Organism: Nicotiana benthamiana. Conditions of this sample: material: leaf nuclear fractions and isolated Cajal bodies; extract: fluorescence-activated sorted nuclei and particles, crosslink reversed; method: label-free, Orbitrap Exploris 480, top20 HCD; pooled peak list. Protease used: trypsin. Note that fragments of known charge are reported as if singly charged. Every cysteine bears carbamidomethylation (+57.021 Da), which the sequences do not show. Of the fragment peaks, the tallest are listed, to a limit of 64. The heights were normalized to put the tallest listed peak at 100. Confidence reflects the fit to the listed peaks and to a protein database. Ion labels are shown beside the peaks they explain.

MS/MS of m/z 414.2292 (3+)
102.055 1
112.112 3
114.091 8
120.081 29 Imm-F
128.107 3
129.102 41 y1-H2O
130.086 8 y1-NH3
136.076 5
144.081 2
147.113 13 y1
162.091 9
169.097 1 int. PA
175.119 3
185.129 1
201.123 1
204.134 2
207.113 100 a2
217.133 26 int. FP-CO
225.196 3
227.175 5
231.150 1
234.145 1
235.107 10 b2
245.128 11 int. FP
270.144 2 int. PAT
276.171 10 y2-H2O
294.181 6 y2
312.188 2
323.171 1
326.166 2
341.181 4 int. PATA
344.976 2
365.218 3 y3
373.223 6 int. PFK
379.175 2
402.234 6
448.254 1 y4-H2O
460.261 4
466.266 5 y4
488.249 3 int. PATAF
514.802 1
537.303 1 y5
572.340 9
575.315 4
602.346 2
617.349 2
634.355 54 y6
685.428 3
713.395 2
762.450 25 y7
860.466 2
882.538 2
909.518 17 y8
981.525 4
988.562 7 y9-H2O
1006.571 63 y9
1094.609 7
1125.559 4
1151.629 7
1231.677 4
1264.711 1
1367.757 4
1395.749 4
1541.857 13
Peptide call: SFPFKPATAFK, secure
Mods: none
Calculated mass: 1239.6652 Da
Matched intensity: 76%
Bonds covered: 9 of 10
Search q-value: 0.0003
Neutral mass: 1239.666 Da
Residues the ladder does not order: S1-F2